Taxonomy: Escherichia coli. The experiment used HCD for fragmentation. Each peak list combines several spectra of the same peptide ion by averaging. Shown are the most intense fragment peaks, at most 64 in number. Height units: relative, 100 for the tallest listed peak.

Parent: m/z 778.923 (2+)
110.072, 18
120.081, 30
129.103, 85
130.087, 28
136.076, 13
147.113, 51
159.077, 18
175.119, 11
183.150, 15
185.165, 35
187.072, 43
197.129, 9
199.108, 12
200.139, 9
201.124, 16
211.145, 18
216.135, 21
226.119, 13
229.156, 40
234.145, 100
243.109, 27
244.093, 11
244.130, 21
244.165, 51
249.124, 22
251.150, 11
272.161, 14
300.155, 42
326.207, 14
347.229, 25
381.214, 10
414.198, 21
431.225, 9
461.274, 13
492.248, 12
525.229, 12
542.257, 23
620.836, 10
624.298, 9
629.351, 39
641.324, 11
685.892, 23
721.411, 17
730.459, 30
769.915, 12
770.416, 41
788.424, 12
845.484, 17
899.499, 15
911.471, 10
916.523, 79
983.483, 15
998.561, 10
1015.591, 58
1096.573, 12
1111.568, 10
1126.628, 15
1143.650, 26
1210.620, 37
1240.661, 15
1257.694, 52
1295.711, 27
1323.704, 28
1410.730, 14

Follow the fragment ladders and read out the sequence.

Taking the precursor at m/z 778.923 with its charge of 2+, we get a neutral mass of 1555.831 Da.

Reading from the C-terminal end, the y series starts at water plus a proton (19.018):
y1 147.113: +128.095 = K
y2 234.145: +87.032 = S
y3 347.229: +113.084 = L/I
y4 461.274: +114.045 = N
y6 730.459: +269.185 = a mass that would fit L/I + R
y7 845.484: +115.025 = D
y8 916.523: +71.039 = A
y9 1015.591: +99.068 = V
y10 1143.650: +128.059 = Q
y11 1257.694: +114.044 = N
Spacing between the final y ion and MH+: 299.14 = a mass that would fit L/I + W

Start at 1.007 (a proton) and follow the b series from the N-terminus:
b? 187.072: +186.065 = a mass that would fit W, or A + D, or E + G
b? 300.155: +113.083 = L/I
b? 414.198: +114.043 = N
b? 542.257: +128.059 = Q
b? 641.324: +99.067 = V
b? 983.483: +342.159 = a stretch of undetermined residues
b? 1096.573: +113.090 = L/I
b? 1210.620: +114.047 = N
b? 1323.704: +113.084 = L/I
b? 1410.730: +87.026 = S
Difference between MH+ less water and the last b ion: 128.10 = K

From b 983.483, y 730.459 and the neutral mass: 156.10 = R

From these steps alone: [gap 186.065]LNQVADRLNLSK. Read L as L or I.

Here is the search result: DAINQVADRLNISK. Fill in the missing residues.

Gap 186.065 -> DA (186.064)
Calculated mass 1555.832 Da; observed 1555.831 Da.

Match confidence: very high, 99%
What each peak is:
ion	m/z
y1	147.113
y2	234.145
y3	347.229
y4	461.274
y6	730.459
y7	845.484
y8	916.523
y9	1015.591
y10	1143.650
y11	1257.694
y11²⁺	629.351
y12²⁺	685.892
y13²⁺	721.411
b2	187.072
b3	300.155
b4	414.198
b5	542.257
b6	641.324
b9	983.483
b9²⁺	492.248
b10	1096.573
b11	1210.620
b12	1323.704
b13	1410.730
y1-H2O	129.103
y1-NH3	130.087
y2-H2O	216.135
y8-NH3	899.499
y9-NH3	998.561
y10-NH3	1126.628
y11-NH3	1240.661
y11-NH3²⁺	620.836
b5-NH3	525.229
b6-NH3	624.298
a2	159.077
a3	272.161
a12	1295.711
parent-H2O²⁺	769.915
parent-NH3²⁺	770.416
int IS	201.124
int NQ	243.109